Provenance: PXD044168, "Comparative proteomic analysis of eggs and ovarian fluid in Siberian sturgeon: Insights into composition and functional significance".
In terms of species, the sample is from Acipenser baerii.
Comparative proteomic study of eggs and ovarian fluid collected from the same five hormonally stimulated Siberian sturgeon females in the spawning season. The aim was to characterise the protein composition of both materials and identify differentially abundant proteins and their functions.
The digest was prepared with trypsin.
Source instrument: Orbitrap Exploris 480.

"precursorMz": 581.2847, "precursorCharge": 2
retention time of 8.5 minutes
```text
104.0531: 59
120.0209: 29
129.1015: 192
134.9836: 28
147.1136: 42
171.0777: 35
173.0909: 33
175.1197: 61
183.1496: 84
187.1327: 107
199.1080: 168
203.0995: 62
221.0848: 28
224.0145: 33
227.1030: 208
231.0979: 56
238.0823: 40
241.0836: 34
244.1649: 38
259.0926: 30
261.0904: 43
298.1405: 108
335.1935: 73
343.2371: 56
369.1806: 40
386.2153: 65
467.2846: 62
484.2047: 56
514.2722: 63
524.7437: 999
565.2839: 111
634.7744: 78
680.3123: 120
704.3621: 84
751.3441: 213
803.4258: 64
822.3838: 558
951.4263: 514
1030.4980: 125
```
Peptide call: IPEAADTETSK, 99%
Formula: C48H80N12O21; Calculated mass: 1160.5561 Da; Precursor error: -1.1 ppm; Share of listed intensity explained: 73%; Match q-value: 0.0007
Assigned peaks: 147.11 (y1); 335.19 (y3); 565.28 (y5); 680.31 (y6); 751.34 (y7); 822.38 (y8); 951.43 (y9); 524.74 (y10²⁺); 129.10 (y1-H2O); 183.15 (a2); 199.11 (PE-CO internal); 227.10 (PE internal); 231.10 (TE internal); 298.14 (PEA internal); 484.20 (PEAAD internal)